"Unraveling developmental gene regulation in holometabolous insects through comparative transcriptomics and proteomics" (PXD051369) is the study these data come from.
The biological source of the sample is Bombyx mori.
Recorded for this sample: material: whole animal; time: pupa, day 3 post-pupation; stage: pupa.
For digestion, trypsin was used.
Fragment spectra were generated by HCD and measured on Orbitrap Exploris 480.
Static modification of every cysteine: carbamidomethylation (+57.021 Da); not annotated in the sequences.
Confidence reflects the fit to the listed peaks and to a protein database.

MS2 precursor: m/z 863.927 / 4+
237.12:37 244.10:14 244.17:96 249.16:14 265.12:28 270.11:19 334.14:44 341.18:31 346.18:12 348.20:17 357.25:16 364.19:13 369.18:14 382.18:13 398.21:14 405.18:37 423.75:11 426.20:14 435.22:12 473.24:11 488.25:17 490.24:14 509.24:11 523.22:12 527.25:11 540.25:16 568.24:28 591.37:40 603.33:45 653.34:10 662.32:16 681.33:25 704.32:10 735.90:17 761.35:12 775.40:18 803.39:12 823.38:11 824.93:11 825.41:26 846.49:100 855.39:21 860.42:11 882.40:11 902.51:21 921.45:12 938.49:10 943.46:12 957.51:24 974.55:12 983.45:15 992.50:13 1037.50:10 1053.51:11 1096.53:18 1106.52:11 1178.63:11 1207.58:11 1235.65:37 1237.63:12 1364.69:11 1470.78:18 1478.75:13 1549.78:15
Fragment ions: 244.17: y2 +PK; 357.25: y3 +I; 591.37: y5 +PH; 846.49: y8 +PSA; 423.75: y8(2+); 974.55: y9 +Q; 1178.63: y11 +GF; 1235.65: y12 +G; 1364.69: y13 +E; 1478.75: y14 +N; 1549.78: y15 +A; 775.40: y15(2+); 824.93: y16(2+) +V; 334.14: b3 +GEF; 405.18: b4 +A; 568.24: b5 +Y; 681.33: b6 +I; 1106.52: b11; 1207.58: b12 +T; 957.51: y9-17; 540.25: a5; 653.34: a6; 237.12: int(TY-28); 244.10: int(NE); 265.12: int(TY); 270.11: int(GPD); 346.18: int(VTY-18); 348.20: int(PHI); 364.19: int(VTY); 369.18: int(PDGV); 382.18: int(FAY); 435.22: int(VTYA); 490.24: int(PSAPH); 603.33: int(PSAPHI)
Hits: {"GEFAYIGPDGVTYAVTYVANEGGFQPSAPHIPK": "near certain, 99%"}
Elemental formula: C160H230N38O48; Matched intensity: 66%; Bonds covered: 17 of 32; Organism: Bombyx mori; Precursor neutral mass: 3451.679 Da; Stretches of unproven order: G1-F3, G7-V11, Y13-Y17, G23-F24, P26-A28, P29-H30, P32-K33